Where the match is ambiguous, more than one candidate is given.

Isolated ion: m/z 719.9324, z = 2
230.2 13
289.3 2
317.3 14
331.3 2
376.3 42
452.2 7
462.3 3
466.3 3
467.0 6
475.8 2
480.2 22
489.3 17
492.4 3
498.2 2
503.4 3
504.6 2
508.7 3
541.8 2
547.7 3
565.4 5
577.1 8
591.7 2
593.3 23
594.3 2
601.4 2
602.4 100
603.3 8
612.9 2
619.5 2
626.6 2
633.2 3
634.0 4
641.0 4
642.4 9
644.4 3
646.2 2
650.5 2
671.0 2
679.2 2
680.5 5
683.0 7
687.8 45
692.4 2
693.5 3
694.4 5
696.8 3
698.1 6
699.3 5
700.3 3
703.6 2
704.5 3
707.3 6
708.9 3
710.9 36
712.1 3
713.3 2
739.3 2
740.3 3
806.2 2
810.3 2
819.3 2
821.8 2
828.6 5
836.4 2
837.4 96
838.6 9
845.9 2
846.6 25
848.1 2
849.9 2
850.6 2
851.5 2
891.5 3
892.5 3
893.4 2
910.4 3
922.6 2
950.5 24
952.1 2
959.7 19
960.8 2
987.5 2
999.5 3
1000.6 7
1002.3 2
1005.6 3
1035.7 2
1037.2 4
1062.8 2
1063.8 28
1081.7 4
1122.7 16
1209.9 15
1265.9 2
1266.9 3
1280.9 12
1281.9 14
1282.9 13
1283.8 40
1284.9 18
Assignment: [TMT6plex]-SYIEDLLK[TMT6plex] (99%)
Formula: C61[13C]8H113N11[15N]2O19 | Theoretical neutral mass: 1437.8485 Da | Explained intensity: 57% | Backbone bonds with an ion: 6 of 7 | Source protein: COP9 signalosome complex subunit 2 (PAPYR_6561, A0ABQ8UHK6) | Taxon: Paratrimastix pyriformis | Order not fixed by the main ion series: E4-D5
Fragment annotation: b_1 (317.3), y_1 (376.3), a_2 (452.2), b_2-18 (462.3), b_2 (480.2), y_2 (489.3), a_3 (565.4), b_3 (593.3), b_3+i (594.3), y_3 (602.4), y_3+i (603.3), a_4 (694.4), b_4-18 (704.5), precursor-18^2 (710.9), b_5-18 (819.3), y_5-18 (828.6), b_5 (837.4), y_5 (846.6), a_6 (922.6), b_6 (950.5), y_6 (959.7), y_6+i (960.8), b_7 (1063.8), y_7 (1122.7)

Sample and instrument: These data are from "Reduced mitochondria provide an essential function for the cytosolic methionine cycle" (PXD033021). The biological material was derived from Paratrimastix pyriformis. The sample: material: cells; tmt channels: differential centrifugation subcellular fractions (LOPIT). Digestion enzyme: trypsin. Spectra from Orbitrap Fusion, fragmentation method CID. Fragments were measured at unit resolution, so match them within 0.5 m/z.